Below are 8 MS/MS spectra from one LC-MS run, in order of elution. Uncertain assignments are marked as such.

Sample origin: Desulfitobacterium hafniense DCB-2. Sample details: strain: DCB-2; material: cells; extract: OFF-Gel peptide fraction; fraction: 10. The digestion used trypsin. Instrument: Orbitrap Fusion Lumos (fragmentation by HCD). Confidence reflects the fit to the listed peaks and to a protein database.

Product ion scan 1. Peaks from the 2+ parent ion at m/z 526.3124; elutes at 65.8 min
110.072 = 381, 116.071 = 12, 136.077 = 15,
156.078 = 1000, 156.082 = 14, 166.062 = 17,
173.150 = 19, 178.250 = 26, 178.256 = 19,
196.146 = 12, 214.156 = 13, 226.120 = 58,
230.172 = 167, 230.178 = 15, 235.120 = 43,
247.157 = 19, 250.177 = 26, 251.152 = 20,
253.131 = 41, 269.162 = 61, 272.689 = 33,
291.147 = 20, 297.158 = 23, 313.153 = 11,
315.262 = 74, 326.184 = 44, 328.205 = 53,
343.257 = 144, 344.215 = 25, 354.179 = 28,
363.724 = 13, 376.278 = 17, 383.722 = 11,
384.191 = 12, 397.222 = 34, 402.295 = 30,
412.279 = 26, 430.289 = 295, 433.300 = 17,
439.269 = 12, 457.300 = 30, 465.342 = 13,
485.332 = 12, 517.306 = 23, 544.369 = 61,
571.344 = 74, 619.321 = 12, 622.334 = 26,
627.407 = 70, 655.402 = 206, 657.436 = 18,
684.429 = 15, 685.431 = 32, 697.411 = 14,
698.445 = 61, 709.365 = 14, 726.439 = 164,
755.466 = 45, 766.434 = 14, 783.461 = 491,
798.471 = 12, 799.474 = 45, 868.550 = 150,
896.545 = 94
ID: [TMT6plex]-ISPQAGLH (confidence 0.99)
Mods: a TMT 6/10/11-plex tag on the N-terminus | Observed mass: 1050.610 Da | Peptide ends: one end was not made by the enzyme
Ion assignments:
110.072 = 381 = H immonium, 116.071 = 12 = n/a, 136.077 = 15 = n/a,
156.078 = 1000 = y1, 156.082 = 14 = n/a, 166.062 = 17 = n/a,
173.150 = 19 = n/a, 178.250 = 26 = n/a, 178.256 = 19 = n/a,
196.146 = 12 = n/a, 214.156 = 13 = n/a, 226.120 = 58 = PQ internal,
230.172 = 167 = tag ion, 230.178 = 15 = n/a, 235.120 = 43 = n/a,
247.157 = 19 = n/a, 250.177 = 26 = n/a, 251.152 = 20 = y2-H2O,
253.131 = 41 = n/a, 269.162 = 61 = y2, 272.689 = 33 = n/a,
291.147 = 20 = n/a, 297.158 = 23 = PQA internal, 313.153 = 11 = SPQ internal,
315.262 = 74 = a1, 326.184 = 44 = y3, 328.205 = 53 = n/a,
343.257 = 144 = b1, 344.215 = 25 = n/a, 354.179 = 28 = PQAG internal,
363.724 = 13 = n/a, 376.278 = 17 = n/a, 383.722 = 11 = n/a,
384.191 = 12 = SPQA internal, 397.222 = 34 = y4, 402.295 = 30 = a2,
412.279 = 26 = b2-H2O, 430.289 = 295 = b2, 433.300 = 17 = n/a,
439.269 = 12 = n/a, 457.300 = 30 = n/a, 465.342 = 13 = n/a,
485.332 = 12 = n/a, 517.306 = 23 = precursor-H2O++, 544.369 = 61 = n/a,
571.344 = 74 = n/a, 619.321 = 12 = n/a, 622.334 = 26 = y6,
627.407 = 70 = a4, 655.402 = 206 = b4, 657.436 = 18 = n/a,
684.429 = 15 = n/a, 685.431 = 32 = n/a, 697.411 = 14 = n/a,
698.445 = 61 = a5, 709.365 = 14 = y7, 726.439 = 164 = b5,
755.466 = 45 = a6, 766.434 = 14 = b6-NH3, 783.461 = 491 = b6,
798.471 = 12 = n/a, 799.474 = 45 = n/a, 868.550 = 150 = a7,
896.545 = 94 = b7

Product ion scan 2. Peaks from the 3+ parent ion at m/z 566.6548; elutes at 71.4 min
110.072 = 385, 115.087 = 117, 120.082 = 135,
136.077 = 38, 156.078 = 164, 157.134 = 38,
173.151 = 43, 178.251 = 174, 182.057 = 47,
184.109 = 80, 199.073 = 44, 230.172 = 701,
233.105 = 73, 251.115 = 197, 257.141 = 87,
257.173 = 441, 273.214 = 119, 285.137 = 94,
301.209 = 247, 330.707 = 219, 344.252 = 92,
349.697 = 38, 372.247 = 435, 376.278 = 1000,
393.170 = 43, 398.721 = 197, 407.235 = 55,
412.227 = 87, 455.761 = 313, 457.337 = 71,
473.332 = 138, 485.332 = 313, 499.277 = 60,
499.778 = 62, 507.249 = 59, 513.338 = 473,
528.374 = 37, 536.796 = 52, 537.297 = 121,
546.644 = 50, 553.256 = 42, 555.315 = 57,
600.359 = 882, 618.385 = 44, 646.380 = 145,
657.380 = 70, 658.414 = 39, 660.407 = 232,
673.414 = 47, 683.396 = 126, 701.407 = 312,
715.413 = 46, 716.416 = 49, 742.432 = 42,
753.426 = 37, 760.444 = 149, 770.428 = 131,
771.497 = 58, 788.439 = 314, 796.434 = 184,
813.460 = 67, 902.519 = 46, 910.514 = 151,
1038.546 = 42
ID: [TMT6plex]-AAIDTSPH[Oxidation]FHK[TMT6plex] (confidence 0.90)
Mods: a TMT 6/10/11-plex tag on the N-terminus, oxidation on H8 and a TMT 6/10/11-plex tag on K11 | Observed mass: 1696.943 Da
Ion assignments:
110.072 = 385 = H immonium, 115.087 = 117 = n/a, 120.082 = 135 = F immonium,
136.077 = 38 = n/a, 156.078 = 164 = n/a, 157.134 = 38 = n/a,
173.151 = 43 = n/a, 178.251 = 174 = n/a, 182.057 = 47 = n/a,
184.109 = 80 = n/a, 199.073 = 44 = n/a, 230.172 = 701 = tag ion,
233.105 = 73 = n/a, 251.115 = 197 = PH[Oxidation] internal, 257.141 = 87 = FH-CO internal,
257.173 = 441 = y2++, 273.214 = 119 = a1, 285.137 = 94 = FH internal,
301.209 = 247 = b1, 330.707 = 219 = y3++, 344.252 = 92 = a2,
349.697 = 38 = n/a, 372.247 = 435 = b2, 376.278 = 1000 = y1,
393.170 = 43 = n/a, 398.721 = 197 = y4-NH3++, 407.235 = 55 = y4++,
412.227 = 87 = n/a, 455.761 = 313 = y5++, 457.337 = 71 = a3,
473.332 = 138 = n/a, 485.332 = 313 = b3, 499.277 = 60 = y6++,
499.778 = 62 = y6++ isotope, 507.249 = 59 = n/a, 513.338 = 473 = y2,
528.374 = 37 = n/a, 536.796 = 52 = n/a, 537.297 = 121 = n/a,
546.644 = 50 = n/a, 553.256 = 42 = n/a, 555.315 = 57 = n/a,
600.359 = 882 = b4, 618.385 = 44 = n/a, 646.380 = 145 = n/a,
657.380 = 70 = n/a, 658.414 = 39 = n/a, 660.407 = 232 = y3,
673.414 = 47 = a5, 683.396 = 126 = b5-H2O, 701.407 = 312 = b5,
715.413 = 46 = n/a, 716.416 = 49 = n/a, 742.432 = 42 = n/a,
753.426 = 37 = n/a, 760.444 = 149 = a6, 770.428 = 131 = b6-H2O,
771.497 = 58 = n/a, 788.439 = 314 = b6, 796.434 = 184 = y4-NH3,
813.460 = 67 = y4, 902.519 = 46 = n/a, 910.514 = 151 = y5,
1038.546 = 42 = b8

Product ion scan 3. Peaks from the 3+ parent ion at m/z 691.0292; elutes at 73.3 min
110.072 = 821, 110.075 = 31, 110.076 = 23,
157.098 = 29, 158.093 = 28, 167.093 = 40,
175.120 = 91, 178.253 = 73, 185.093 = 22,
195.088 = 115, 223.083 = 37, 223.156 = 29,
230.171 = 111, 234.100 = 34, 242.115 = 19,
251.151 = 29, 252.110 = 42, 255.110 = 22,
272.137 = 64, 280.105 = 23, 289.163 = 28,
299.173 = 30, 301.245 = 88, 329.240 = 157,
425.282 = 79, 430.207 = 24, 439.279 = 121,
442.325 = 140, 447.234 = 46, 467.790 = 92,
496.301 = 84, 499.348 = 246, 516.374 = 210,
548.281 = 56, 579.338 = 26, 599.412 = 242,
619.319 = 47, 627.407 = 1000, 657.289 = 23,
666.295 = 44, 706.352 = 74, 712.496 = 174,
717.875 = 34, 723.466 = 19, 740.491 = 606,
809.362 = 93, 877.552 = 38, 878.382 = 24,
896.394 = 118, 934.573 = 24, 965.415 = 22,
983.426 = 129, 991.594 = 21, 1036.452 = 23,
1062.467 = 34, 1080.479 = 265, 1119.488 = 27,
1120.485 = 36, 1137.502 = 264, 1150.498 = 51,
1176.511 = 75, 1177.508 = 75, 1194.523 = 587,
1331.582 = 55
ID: [TMT6plex]-VLGQLHGGPSSCSATGTNR (confidence 0.99)
Mods: a TMT 6/10/11-plex tag on the N-terminus | Observed mass: 2070.066 Da
Ion assignments:
110.072 = 821 = H immonium, 110.075 = 31 = n/a, 110.076 = 23 = n/a,
157.098 = 29 = PS-CO internal, 158.093 = 28 = y1-NH3, 167.093 = 40 = HG-CO internal,
175.120 = 91 = y1, 178.253 = 73 = n/a, 185.093 = 22 = PS internal,
195.088 = 115 = HG internal, 223.083 = 37 = n/a, 223.156 = 29 = LH-CO internal,
230.171 = 111 = tag ion, 234.100 = 34 = n/a, 242.115 = 19 = GPS internal,
251.151 = 29 = LH internal, 252.110 = 42 = HGG internal, 255.110 = 22 = n/a,
272.137 = 64 = y2-NH3, 280.105 = 23 = n/a, 289.163 = 28 = y2,
299.173 = 30 = LGQ internal, 301.245 = 88 = a1, 329.240 = 157 = b1,
425.282 = 79 = n/a, 430.207 = 24 = y4-NH3, 439.279 = 121 = b6++,
442.325 = 140 = b2, 447.234 = 46 = y4, 467.790 = 92 = b7++,
496.301 = 84 = b8++, 499.348 = 246 = b3, 516.374 = 210 = n/a,
548.281 = 56 = y5, 579.338 = 26 = b10-H2O++, 599.412 = 242 = a4,
619.319 = 47 = y6, 627.407 = 1000 = b4, 657.289 = 23 = y14-H2O++,
666.295 = 44 = y14++, 706.352 = 74 = y7, 712.496 = 174 = a5,
717.875 = 34 = b13-H2O++, 723.466 = 19 = b5-NH3, 740.491 = 606 = b5,
809.362 = 93 = y8, 877.552 = 38 = b6, 878.382 = 24 = y9-H2O,
896.394 = 118 = y9, 934.573 = 24 = b7, 965.415 = 22 = y10-H2O,
983.426 = 129 = y10, 991.594 = 21 = b8, 1036.452 = 23 = n/a,
1062.467 = 34 = y11-H2O, 1080.479 = 265 = y11, 1119.488 = 27 = y12-H2O,
1120.485 = 36 = y12-NH3, 1137.502 = 264 = y12, 1150.498 = 51 = n/a,
1176.511 = 75 = y13-H2O, 1177.508 = 75 = y13-H2O isotope, 1194.523 = 587 = y13,
1331.582 = 55 = y14

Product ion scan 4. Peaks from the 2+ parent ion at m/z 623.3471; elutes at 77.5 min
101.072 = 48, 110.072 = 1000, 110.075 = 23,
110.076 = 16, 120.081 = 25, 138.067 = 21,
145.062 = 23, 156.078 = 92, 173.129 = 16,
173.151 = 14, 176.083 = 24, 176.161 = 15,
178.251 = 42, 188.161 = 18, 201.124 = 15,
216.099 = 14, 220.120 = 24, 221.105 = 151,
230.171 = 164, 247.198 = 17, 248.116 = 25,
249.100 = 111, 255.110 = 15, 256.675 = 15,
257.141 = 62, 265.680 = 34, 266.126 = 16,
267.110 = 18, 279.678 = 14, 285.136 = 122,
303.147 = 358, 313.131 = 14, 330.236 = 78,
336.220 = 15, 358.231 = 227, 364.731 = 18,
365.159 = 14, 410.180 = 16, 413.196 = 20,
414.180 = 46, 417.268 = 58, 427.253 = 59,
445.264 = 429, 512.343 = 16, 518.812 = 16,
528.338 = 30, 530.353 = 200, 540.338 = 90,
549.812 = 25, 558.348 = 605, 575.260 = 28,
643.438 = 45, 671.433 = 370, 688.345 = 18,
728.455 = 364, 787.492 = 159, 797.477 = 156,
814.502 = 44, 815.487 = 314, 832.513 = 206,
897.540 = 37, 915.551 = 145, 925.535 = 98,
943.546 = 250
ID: [TMT6plex]-QSIIGSQHF (confidence 0.99)
Mods: a TMT 6/10/11-plex tag on the N-terminus | Observed mass: 1244.680 Da | Peptide ends: one end was not made by the enzyme
Ion assignments:
101.072 = 48 = Q immonium, 110.072 = 1000 = H immonium, 110.075 = 23 = n/a,
110.076 = 16 = n/a, 120.081 = 25 = F immonium, 138.067 = 21 = n/a,
145.062 = 23 = GS internal, 156.078 = 92 = n/a, 173.129 = 16 = SI-CO internal,
173.151 = 14 = n/a, 176.083 = 24 = n/a, 176.161 = 15 = n/a,
178.251 = 42 = n/a, 188.161 = 18 = n/a, 201.124 = 15 = SI internal,
216.099 = 14 = SQ internal, 220.120 = 24 = n/a, 221.105 = 151 = n/a,
230.171 = 164 = tag ion, 247.198 = 17 = n/a, 248.116 = 25 = n/a,
249.100 = 111 = n/a, 255.110 = 15 = n/a, 256.675 = 15 = n/a,
257.141 = 62 = n/a, 265.680 = 34 = n/a, 266.126 = 16 = QH internal,
267.110 = 18 = n/a, 279.678 = 14 = n/a, 285.136 = 122 = y2-H2O,
303.147 = 358 = y2, 313.131 = 14 = n/a, 330.236 = 78 = a1,
336.220 = 15 = n/a, 358.231 = 227 = b1, 364.731 = 18 = n/a,
365.159 = 14 = n/a, 410.180 = 16 = GSQH internal, 413.196 = 20 = y3-H2O,
414.180 = 46 = y3-NH3, 417.268 = 58 = a2, 427.253 = 59 = b2-H2O,
445.264 = 429 = b2, 512.343 = 16 = n/a, 518.812 = 16 = n/a,
528.338 = 30 = n/a, 530.353 = 200 = a3, 540.338 = 90 = b3-H2O,
549.812 = 25 = n/a, 558.348 = 605 = b3, 575.260 = 28 = y5,
643.438 = 45 = a4, 671.433 = 370 = b4, 688.345 = 18 = y6,
728.455 = 364 = b5, 787.492 = 159 = a6, 797.477 = 156 = b6-H2O,
814.502 = 44 = n/a, 815.487 = 314 = b6, 832.513 = 206 = n/a,
897.540 = 37 = n/a, 915.551 = 145 = a7, 925.535 = 98 = b7-H2O,
943.546 = 250 = b7

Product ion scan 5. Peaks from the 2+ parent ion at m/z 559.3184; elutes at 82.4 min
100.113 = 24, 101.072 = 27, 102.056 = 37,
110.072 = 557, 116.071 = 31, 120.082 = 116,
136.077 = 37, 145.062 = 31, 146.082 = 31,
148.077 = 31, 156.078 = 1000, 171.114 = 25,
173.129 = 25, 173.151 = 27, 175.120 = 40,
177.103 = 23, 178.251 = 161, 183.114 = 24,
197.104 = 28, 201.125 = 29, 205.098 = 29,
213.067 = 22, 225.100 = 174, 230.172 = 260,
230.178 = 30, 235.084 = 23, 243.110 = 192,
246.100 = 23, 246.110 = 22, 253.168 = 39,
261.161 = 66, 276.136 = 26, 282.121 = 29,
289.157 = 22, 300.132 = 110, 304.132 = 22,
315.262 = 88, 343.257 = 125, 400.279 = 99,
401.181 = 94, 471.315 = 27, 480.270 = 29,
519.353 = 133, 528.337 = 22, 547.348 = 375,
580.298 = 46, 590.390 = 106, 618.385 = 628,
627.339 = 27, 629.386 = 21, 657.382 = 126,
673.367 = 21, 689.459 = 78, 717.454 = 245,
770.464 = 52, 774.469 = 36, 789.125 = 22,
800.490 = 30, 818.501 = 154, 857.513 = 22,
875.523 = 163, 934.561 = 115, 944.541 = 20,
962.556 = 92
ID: [TMT6plex]-IGFAVTGSH (confidence 0.99)
Mods: a TMT 6/10/11-plex tag on the N-terminus | Observed mass: 1116.622 Da | Peptide ends: one end was not made by the enzyme
Ion assignments:
100.113 = 24 = n/a, 101.072 = 27 = n/a, 102.056 = 37 = n/a,
110.072 = 557 = H immonium, 116.071 = 31 = n/a, 120.082 = 116 = F immonium,
136.077 = 37 = n/a, 145.062 = 31 = GS internal, 146.082 = 31 = n/a,
148.077 = 31 = n/a, 156.078 = 1000 = y1, 171.114 = 25 = AV internal,
173.129 = 25 = VT-CO internal, 173.151 = 27 = n/a, 175.120 = 40 = n/a,
177.103 = 23 = GF-CO internal, 178.251 = 161 = n/a, 183.114 = 24 = VT-H2O internal,
197.104 = 28 = n/a, 201.125 = 29 = VT internal, 205.098 = 29 = GF internal,
213.067 = 22 = n/a, 225.100 = 174 = y2-H2O, 230.172 = 260 = tag ion,
230.178 = 30 = n/a, 235.084 = 23 = n/a, 243.110 = 192 = y2,
246.100 = 23 = n/a, 246.110 = 22 = TGS internal, 253.168 = 39 = n/a,
261.161 = 66 = n/a, 276.136 = 26 = GFA internal, 282.121 = 29 = y3-H2O,
289.157 = 22 = n/a, 300.132 = 110 = y3, 304.132 = 22 = n/a,
315.262 = 88 = a1, 343.257 = 125 = b1, 400.279 = 99 = b2,
401.181 = 94 = y4, 471.315 = 27 = n/a, 480.270 = 29 = n/a,
519.353 = 133 = a3, 528.337 = 22 = n/a, 547.348 = 375 = b3,
580.298 = 46 = n/a, 590.390 = 106 = a4, 618.385 = 628 = b4,
627.339 = 27 = n/a, 629.386 = 21 = n/a, 657.382 = 126 = n/a,
673.367 = 21 = n/a, 689.459 = 78 = a5, 717.454 = 245 = b5,
770.464 = 52 = n/a, 774.469 = 36 = n/a, 789.125 = 22 = n/a,
800.490 = 30 = b6-H2O, 818.501 = 154 = b6, 857.513 = 22 = b7-H2O,
875.523 = 163 = b7, 934.561 = 115 = a8, 944.541 = 20 = b8-H2O,
962.556 = 92 = b8

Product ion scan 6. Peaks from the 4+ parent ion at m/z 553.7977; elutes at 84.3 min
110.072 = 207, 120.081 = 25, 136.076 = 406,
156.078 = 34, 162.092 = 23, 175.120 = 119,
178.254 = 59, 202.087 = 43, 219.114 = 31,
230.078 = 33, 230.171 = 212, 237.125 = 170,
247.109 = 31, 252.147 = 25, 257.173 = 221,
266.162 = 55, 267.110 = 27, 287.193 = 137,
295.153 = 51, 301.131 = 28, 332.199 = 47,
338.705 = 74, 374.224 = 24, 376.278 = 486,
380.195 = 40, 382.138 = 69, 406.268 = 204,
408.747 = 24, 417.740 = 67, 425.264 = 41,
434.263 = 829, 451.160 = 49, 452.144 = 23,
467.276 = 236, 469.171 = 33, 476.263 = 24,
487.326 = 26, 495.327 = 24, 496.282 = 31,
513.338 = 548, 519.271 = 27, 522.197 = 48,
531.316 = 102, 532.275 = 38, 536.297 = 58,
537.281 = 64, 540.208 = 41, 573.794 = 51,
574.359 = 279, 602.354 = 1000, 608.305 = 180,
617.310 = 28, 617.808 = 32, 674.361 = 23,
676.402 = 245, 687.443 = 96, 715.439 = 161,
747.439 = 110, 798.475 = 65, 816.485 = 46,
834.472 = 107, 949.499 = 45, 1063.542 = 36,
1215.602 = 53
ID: [TMT6plex]-GFPAITYST[Dehydrated]NDSAYHK[TMT6plex] (confidence 0.90)
Mods: a TMT 6/10/11-plex tag on the N-terminus, dehydration on T9 and a TMT 6/10/11-plex tag on K16 | Observed mass: 2211.162 Da
Ion assignments:
110.072 = 207 = H immonium, 120.081 = 25 = F immonium, 136.076 = 406 = Y immonium,
156.078 = 34 = n/a, 162.092 = 23 = n/a, 175.120 = 119 = n/a,
178.254 = 59 = n/a, 202.087 = 43 = n/a, 219.114 = 31 = n/a,
230.078 = 33 = ND internal, 230.171 = 212 = tag ion, 237.125 = 170 = n/a,
247.109 = 31 = n/a, 252.147 = 25 = n/a, 257.173 = 221 = y2++,
266.162 = 55 = n/a, 267.110 = 27 = n/a, 287.193 = 137 = b1,
295.153 = 51 = n/a, 301.131 = 28 = YH internal, 332.199 = 47 = n/a,
338.705 = 74 = y3++, 374.224 = 24 = y4++, 376.278 = 486 = y1,
380.195 = 40 = n/a, 382.138 = 69 = n/a, 406.268 = 204 = a2,
408.747 = 24 = n/a, 417.740 = 67 = y5++, 425.264 = 41 = n/a,
434.263 = 829 = b2, 451.160 = 49 = n/a, 452.144 = 23 = n/a,
467.276 = 236 = n/a, 469.171 = 33 = n/a, 476.263 = 24 = n/a,
487.326 = 26 = n/a, 495.327 = 24 = y2-H2O, 496.282 = 31 = n/a,
513.338 = 548 = y2, 519.271 = 27 = n/a, 522.197 = 48 = n/a,
531.316 = 102 = b3, 532.275 = 38 = y7++, 536.297 = 58 = n/a,
537.281 = 64 = n/a, 540.208 = 41 = n/a, 573.794 = 51 = y8++,
574.359 = 279 = a4, 602.354 = 1000 = b4, 608.305 = 180 = y9-H2O++,
617.310 = 28 = y9++, 617.808 = 32 = y9++ isotope, 674.361 = 23 = n/a,
676.402 = 245 = y3, 687.443 = 96 = a5, 715.439 = 161 = b5,
747.439 = 110 = y4, 798.475 = 65 = b6-H2O, 816.485 = 46 = b6,
834.472 = 107 = y5, 949.499 = 45 = y6, 1063.542 = 36 = y7,
1215.602 = 53 = y9-H2O

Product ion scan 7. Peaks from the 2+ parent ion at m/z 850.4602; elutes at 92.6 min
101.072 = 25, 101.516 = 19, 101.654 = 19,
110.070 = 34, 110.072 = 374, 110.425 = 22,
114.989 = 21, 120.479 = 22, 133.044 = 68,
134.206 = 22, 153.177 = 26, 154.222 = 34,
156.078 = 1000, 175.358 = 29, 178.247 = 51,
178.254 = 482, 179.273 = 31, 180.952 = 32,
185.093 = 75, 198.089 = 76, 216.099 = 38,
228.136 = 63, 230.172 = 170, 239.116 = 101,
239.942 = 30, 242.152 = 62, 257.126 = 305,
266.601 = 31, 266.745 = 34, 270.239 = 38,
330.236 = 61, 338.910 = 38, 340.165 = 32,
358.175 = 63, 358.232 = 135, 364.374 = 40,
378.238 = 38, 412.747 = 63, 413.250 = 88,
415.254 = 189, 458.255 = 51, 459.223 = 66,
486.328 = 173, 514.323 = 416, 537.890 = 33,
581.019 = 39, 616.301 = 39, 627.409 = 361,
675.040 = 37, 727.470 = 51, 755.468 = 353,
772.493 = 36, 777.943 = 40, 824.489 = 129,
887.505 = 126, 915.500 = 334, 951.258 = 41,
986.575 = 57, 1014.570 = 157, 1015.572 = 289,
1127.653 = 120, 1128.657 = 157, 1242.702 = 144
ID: [TMT6plex]-QGVIQC[Carbamidomethyl]VLNTTTH (confidence 0.99)
Mods: a TMT 6/10/11-plex tag on the N-terminus and carbamidomethylation on C6 | Observed mass: 1698.906 Da | Peptide ends: one end was not made by the enzyme
Ion assignments:
101.072 = 25 = Q immonium, 101.516 = 19 = n/a, 101.654 = 19 = n/a,
110.070 = 34 = n/a, 110.072 = 374 = H immonium, 110.425 = 22 = n/a,
114.989 = 21 = n/a, 120.479 = 22 = n/a, 133.044 = 68 = C(cam) immonium,
134.206 = 22 = n/a, 153.177 = 26 = n/a, 154.222 = 34 = n/a,
156.078 = 1000 = y1, 175.358 = 29 = n/a, 178.247 = 51 = n/a,
178.254 = 482 = n/a, 179.273 = 31 = n/a, 180.952 = 32 = n/a,
185.093 = 75 = n/a, 198.089 = 76 = NT-H2O internal, 216.099 = 38 = NT internal,
228.136 = 63 = LN internal, 230.172 = 170 = tag ion, 239.116 = 101 = y2-H2O,
239.942 = 30 = n/a, 242.152 = 62 = IQ internal, 257.126 = 305 = y2,
266.601 = 31 = n/a, 266.745 = 34 = n/a, 270.239 = 38 = n/a,
330.236 = 61 = a1, 338.910 = 38 = n/a, 340.165 = 32 = y3-H2O,
358.175 = 63 = y3, 358.232 = 135 = b1, 364.374 = 40 = n/a,
378.238 = 38 = n/a, 412.747 = 63 = n/a, 413.250 = 88 = n/a,
415.254 = 189 = b2, 458.255 = 51 = n/a, 459.223 = 66 = y4,
486.328 = 173 = a3, 514.323 = 416 = b3, 537.890 = 33 = n/a,
581.019 = 39 = n/a, 616.301 = 39 = n/a, 627.409 = 361 = b4,
675.040 = 37 = n/a, 727.470 = 51 = a5, 755.468 = 353 = b5,
772.493 = 36 = n/a, 777.943 = 40 = n/a, 824.489 = 129 = n/a,
887.505 = 126 = a6, 915.500 = 334 = b6, 951.258 = 41 = n/a,
986.575 = 57 = a7, 1014.570 = 157 = b7, 1015.572 = 289 = n/a,
1127.653 = 120 = b8, 1128.657 = 157 = b8 isotope, 1242.702 = 144 = n/a

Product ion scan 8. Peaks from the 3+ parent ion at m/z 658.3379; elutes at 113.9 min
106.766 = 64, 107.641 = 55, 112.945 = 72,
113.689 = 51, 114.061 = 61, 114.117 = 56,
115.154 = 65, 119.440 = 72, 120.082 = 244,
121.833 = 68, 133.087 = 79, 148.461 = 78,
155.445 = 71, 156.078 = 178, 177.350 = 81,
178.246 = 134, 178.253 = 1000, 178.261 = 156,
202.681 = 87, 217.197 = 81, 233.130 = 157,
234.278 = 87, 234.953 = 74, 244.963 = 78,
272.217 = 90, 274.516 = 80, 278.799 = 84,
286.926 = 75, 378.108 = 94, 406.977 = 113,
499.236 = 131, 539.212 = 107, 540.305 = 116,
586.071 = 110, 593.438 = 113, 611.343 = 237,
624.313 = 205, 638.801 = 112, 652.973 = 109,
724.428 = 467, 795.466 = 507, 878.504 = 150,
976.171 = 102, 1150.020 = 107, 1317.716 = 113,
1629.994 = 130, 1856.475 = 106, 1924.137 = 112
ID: [TMT6plex]-FYALAM[Oxidation]FPYPSGNLH (confidence 0.70); alternatively [TMT6plex]-FYALAMFP[Oxidation]YPSGNLH (confidence 0.10)
Observed mass: 1971.992 Da
Ion assignments (first sequence):
106.766 = 64 = n/a, 107.641 = 55 = n/a, 112.945 = 72 = n/a,
113.689 = 51 = n/a, 114.061 = 61 = n/a, 114.117 = 56 = n/a,
115.154 = 65 = n/a, 119.440 = 72 = n/a, 120.082 = 244 = F immonium,
121.833 = 68 = n/a, 133.087 = 79 = n/a, 148.461 = 78 = n/a,
155.445 = 71 = n/a, 156.078 = 178 = y1, 177.350 = 81 = n/a,
178.246 = 134 = n/a, 178.253 = 1000 = n/a, 178.261 = 156 = n/a,
202.681 = 87 = n/a, 217.197 = 81 = n/a, 233.130 = 157 = n/a,
234.278 = 87 = n/a, 234.953 = 74 = n/a, 244.963 = 78 = n/a,
272.217 = 90 = n/a, 274.516 = 80 = n/a, 278.799 = 84 = n/a,
286.926 = 75 = n/a, 378.108 = 94 = n/a, 406.977 = 113 = n/a,
499.236 = 131 = n/a, 539.212 = 107 = n/a, 540.305 = 116 = b2,
586.071 = 110 = n/a, 593.438 = 113 = n/a, 611.343 = 237 = b3,
624.313 = 205 = y6, 638.801 = 112 = n/a, 652.973 = 109 = n/a,
724.428 = 467 = b4, 795.466 = 507 = b5, 878.504 = 150 = b6-CH4SO,
976.171 = 102 = n/a, 1150.020 = 107 = n/a, 1317.716 = 113 = n/a,
1629.994 = 130 = n/a, 1856.475 = 106 = n/a, 1924.137 = 112 = n/a